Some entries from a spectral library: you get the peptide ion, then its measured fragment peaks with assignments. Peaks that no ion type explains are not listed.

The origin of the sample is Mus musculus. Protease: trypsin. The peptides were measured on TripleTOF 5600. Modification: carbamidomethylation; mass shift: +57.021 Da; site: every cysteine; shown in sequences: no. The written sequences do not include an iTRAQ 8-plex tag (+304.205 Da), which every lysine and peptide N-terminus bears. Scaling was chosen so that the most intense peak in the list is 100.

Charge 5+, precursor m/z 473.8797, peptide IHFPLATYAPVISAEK
m=110.070;h=38 (imm. H)
m=136.074;h=58 (imm. Y)
m=169.131;h=27 (internal-PV-CO)
m=197.128;h=37 (internal-PV)
m=305.211;h=26 (whole tag)
m=351.720;h=23 (b_3^2)
m=390.299;h=19 (a_1)
m=397.243;h=12 (internal-PVIS)
m=418.292;h=100 (b_1)
m=451.315;h=55 (y_1)
m=555.354;h=72 (b_2)
m=562.350;h=13 (y_2-H2O)
m=580.359;h=21 (y_2)
m=651.389;h=14 (y_3)
m=659.875;h=14 (b_9^2)
m=674.430;h=30 (a_3)
m=702.414;h=50 (b_3)
m=738.440;h=12 (y_4)
m=799.472;h=20 (b_4)
m=851.511;h=11 (y_5)
m=884.563;h=16 (a_5)
m=912.551;h=20 (b_5)
m=983.593;h=22 (b_6)
m=1066.635;h=17 (b_7-H2O)
m=1084.646;h=14 (b_7)
m=1229.698;h=9 (b_8-H2O)
Probability: 99%